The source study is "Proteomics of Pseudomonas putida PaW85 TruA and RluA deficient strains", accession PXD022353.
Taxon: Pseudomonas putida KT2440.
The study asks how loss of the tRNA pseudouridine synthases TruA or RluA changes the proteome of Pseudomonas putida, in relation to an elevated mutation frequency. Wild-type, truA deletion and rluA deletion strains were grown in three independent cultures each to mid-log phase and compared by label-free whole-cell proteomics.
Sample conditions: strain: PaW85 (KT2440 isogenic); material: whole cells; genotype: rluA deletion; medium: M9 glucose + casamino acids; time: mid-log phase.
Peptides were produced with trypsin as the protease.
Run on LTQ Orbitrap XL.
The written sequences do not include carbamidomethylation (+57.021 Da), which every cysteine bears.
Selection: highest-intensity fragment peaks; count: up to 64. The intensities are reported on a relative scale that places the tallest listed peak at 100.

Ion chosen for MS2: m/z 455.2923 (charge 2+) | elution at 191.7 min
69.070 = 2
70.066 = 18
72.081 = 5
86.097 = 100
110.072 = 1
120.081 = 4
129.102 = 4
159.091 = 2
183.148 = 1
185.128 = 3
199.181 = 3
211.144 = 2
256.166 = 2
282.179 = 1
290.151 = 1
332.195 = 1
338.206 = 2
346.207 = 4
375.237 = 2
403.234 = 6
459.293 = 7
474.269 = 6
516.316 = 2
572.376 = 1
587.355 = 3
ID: [Gln->pyro-Glu]-QILLLAQK (probable)
Modifications: cyclisation to pyroglutamate on the N-terminus
Theoretical neutral mass: 908.5695 Da
Explained intensity: 66%
Backbone bonds with an ion: 3 of 7
Protein's organism: Pseudomonas putida
Stretches of unproven order: Q1-L3, A6-K8
Marked peaks: 346.207: y3, 459.293: y4, 572.376: y5, 338.206: b3, 129.102: y1-H2O, 185.128: internal LA, 86.097: immonium L/I